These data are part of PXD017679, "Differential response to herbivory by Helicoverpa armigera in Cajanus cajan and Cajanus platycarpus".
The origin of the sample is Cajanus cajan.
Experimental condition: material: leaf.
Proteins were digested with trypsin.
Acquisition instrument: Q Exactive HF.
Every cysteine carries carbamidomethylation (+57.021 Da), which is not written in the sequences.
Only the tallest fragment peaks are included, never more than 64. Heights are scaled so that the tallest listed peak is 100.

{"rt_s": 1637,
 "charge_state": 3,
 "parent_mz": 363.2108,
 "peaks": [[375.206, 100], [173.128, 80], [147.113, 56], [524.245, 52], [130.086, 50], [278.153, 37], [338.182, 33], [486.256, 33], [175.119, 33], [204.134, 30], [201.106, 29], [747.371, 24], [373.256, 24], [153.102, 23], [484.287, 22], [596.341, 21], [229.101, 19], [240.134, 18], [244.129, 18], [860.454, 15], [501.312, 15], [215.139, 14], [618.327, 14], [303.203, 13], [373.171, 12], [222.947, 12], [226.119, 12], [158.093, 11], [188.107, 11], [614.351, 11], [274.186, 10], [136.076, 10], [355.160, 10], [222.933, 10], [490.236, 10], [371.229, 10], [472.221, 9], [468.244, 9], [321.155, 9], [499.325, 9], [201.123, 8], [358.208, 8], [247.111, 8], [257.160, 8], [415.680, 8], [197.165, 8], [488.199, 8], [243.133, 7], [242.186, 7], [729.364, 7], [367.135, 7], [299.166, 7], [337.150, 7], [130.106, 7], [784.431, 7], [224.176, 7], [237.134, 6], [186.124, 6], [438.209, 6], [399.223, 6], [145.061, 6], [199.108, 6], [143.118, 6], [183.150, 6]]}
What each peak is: 130.086: y1-NH3; 147.113: y1; 188.107: y3(2+); 278.153: y2; 355.160: internal EKD-H2O; 371.229: internal KIE; 373.171: internal EKD; 375.206: y3; 472.221: y4-H2O; 486.256: internal IEKD; 490.236: y4; 499.325: internal KIEK; 618.327: y5; 729.364: y6-H2O; 747.371: y6; 860.454: y7
Likeliest peptide: VKIEKDPMK
Conf.: 99%
Other candidates: nothing close
Chemical formula: C48H86N12O14S
Theoretical neutral mass: 1086.6107 Da
Share of listed intensity explained: 37%
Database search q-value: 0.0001
From protein: Ferredoxin--nitrite reductase, chloroplastic (KK1_046628, A0A151UD23)
Position in protein: 68-76
Taxon: Cajanus cajan
Neutral mass: 1086.611 Da
Order not fixed by the main ion series: V1-K2